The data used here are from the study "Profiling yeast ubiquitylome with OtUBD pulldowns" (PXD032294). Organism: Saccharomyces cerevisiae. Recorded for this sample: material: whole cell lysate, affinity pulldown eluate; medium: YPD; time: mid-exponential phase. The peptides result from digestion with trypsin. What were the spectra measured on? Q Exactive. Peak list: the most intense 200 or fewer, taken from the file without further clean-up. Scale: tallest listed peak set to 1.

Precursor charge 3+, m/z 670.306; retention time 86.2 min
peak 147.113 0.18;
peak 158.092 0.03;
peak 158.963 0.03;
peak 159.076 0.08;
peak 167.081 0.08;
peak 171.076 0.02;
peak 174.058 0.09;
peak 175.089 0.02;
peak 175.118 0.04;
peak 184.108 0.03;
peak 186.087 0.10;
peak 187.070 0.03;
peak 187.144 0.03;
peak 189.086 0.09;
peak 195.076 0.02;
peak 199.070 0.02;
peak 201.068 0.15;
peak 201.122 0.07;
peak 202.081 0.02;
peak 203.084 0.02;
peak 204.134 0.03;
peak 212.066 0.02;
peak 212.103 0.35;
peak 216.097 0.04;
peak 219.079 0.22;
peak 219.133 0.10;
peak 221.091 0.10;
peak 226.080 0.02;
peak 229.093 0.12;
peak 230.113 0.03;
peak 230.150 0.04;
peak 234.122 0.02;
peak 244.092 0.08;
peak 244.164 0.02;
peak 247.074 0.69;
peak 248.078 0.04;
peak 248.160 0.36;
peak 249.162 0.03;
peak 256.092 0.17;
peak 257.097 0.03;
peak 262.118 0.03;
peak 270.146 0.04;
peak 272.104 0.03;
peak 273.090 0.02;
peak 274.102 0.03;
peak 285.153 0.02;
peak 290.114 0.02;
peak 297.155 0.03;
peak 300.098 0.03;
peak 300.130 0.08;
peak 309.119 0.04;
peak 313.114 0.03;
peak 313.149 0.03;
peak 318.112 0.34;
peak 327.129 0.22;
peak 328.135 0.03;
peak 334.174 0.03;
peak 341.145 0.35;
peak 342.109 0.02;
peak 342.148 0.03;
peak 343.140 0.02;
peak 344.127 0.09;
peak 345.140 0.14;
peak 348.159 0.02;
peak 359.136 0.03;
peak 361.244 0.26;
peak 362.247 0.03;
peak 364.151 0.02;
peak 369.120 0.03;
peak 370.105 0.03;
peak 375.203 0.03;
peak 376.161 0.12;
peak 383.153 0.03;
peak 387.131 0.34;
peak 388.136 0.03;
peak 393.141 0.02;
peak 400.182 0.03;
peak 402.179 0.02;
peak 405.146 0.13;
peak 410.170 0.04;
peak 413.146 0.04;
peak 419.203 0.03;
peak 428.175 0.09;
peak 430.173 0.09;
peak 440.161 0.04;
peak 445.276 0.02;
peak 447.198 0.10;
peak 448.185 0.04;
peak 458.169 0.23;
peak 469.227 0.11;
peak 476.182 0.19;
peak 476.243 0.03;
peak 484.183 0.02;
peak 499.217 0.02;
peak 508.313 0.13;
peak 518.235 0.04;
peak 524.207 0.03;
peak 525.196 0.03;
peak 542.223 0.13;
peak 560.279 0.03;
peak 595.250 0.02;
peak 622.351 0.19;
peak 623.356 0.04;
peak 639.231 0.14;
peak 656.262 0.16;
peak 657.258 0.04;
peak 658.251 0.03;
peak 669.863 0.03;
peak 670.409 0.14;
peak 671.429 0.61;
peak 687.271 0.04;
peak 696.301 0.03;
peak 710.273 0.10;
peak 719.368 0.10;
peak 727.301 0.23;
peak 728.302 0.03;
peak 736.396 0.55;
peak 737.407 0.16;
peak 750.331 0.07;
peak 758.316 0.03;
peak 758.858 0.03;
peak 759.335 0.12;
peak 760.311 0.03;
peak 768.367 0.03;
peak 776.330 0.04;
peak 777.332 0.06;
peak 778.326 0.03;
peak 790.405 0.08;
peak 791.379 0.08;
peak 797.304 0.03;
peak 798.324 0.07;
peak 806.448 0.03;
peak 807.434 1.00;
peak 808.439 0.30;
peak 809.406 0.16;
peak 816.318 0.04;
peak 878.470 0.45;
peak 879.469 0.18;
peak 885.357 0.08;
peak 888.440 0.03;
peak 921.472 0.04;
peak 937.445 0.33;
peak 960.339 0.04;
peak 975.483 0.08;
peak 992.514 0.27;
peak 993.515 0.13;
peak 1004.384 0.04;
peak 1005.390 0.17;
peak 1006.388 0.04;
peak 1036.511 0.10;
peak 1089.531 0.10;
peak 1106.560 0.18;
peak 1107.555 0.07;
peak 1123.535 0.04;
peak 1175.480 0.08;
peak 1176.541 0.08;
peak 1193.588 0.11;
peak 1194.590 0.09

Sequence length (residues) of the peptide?
Length: 19 residues.

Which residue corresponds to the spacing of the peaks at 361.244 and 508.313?
The peaks are 147.069 apart, matching phenylalanine (F) with residue mass 147.068.

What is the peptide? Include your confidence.
MDASAPNESNNAANNFLTK
Conf.: 99%

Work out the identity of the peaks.
147.11 y1, 248.16 y2, 361.24 y3, 508.31 y4, 622.35 y5, 736.40 y6, 807.43 y7, 878.47 y8, 992.51 y9, 1106.56 y10, 1193.59 y11, 247.07 b2, 318.11 b3, 405.15 b4, 476.18 b5, 687.27 b7, 816.32 b8, 230.15 y2-H2O, 719.37 y6-NH3, 790.41 y7-NH3, 975.48 y9-NH3, 1089.53 y10-NH3, 758.86 y14-NH3 2+, 300.10 b3-H2O, 387.13 b4-H2O, 458.17 b5-H2O, 219.08 a2, 290.11 a3, 448.19 a5, 158.09 NA-CO internal, 159.08 AS internal, 184.11 PN-CO internal, 186.09 NA internal, 187.07 DA internal, 202.08 SN internal, 212.10 PN internal, 216.10 NE-CO internal, 226.08 NE-H2O internal, 229.09 NN internal, 230.11 ASA internal, 234.12 NF-CO internal, 244.09 NE internal, 256.09 DAS-H2O internal, 262.12 NF internal, 274.10 DAS internal, 300.13 NNA internal, 341.15 PNE internal, 345.14 DASA internal, 375.20 NFL internal, 376.16 NNF internal, 428.18 PNES internal, 447.20 ANNF internal, 542.22 PNESN internal, 656.26 PNESNN internal, 248.08 b2 iso1, 249.16 y2 iso1, 257.10 DAS-H2O internal iso1, 342.15 PNE internal iso1, 362.25 y3 iso1, 388.14 b4-H2O iso1, 623.36 y5 iso1, 808.44 y7 iso1, 879.47 y8 iso1, 993.52 y9 iso1, 1107.56 y10 iso1, 1194.59 y11 iso1

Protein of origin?
Arrestin-related trafficking adapter 3 (ALY2, P47029), residues 126 to 144.

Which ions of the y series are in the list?
y1, y2, y3, y4, y5, y6, y7, y8, y9, y10 and y11.

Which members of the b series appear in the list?
b2, b3, b4, b5, b7 and b8.